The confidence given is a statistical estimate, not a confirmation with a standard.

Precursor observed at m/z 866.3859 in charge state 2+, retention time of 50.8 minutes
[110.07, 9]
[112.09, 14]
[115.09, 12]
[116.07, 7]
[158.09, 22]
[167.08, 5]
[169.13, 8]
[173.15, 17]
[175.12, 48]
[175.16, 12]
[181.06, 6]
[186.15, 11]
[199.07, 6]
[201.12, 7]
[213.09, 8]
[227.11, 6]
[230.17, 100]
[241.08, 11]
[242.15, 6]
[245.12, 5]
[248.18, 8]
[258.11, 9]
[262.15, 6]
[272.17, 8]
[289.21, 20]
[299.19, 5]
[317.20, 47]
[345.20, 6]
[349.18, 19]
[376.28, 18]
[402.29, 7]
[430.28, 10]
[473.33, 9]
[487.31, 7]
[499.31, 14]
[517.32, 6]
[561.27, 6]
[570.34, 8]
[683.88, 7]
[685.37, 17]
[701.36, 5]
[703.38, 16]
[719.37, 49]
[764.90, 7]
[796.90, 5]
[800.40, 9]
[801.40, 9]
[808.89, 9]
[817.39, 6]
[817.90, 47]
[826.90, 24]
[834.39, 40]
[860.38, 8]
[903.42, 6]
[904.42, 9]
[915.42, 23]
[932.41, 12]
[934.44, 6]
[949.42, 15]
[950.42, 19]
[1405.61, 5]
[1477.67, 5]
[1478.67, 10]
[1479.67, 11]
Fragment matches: y1 +R (175.12); y2 +S (262.15); y3 +S (349.18); y6 +LQE (719.37); y7 +D (834.39); y8 +D (949.42); b1 +(tmt)-S (317.20); b2 +I (430.28); y1-NH3 (158.09); y2-NH3 (245.12); y6-H2O (701.36); b3-H3PO4 (499.31); b4-H3PO4 (570.34); b5-H3PO4 (685.37); b6-H3PO4 (800.40); b7-H3PO4 (915.42); a1 (289.21); a2 (402.29); internal LQ (242.15); internal QE (258.11); imm. R-NH3 (112.09); intact tag (230.17); b6-H3PO4 iso1 (801.40)
Peptide call: (tmt)-SIS(ph)ADDDLQESSR, probability 99%
Mods: a TMT 6/10/11-plex tag on the N-terminus and phosphorylation on S3 | Theoretical neutral mass: 1730.7563 Da | Precursor error: +0.6 ppm | Matched intensity: 55% | Bonds covered: 8 of 12 | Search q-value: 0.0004 | Protein match: Negative elongation factor E (NELFE, P18615) | Species: Homo sapiens | Order not shown by the fragments: S3-D5, L8-E10

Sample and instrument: Source organism: Homo sapiens. Conditions of this sample: material: biliary tract cancer cells; strain: KKU-100; time: 15 min; extract: Fe(III)-IMAC phosphopeptide enrichment. Digested with trypsin. Instrument: Q Exactive.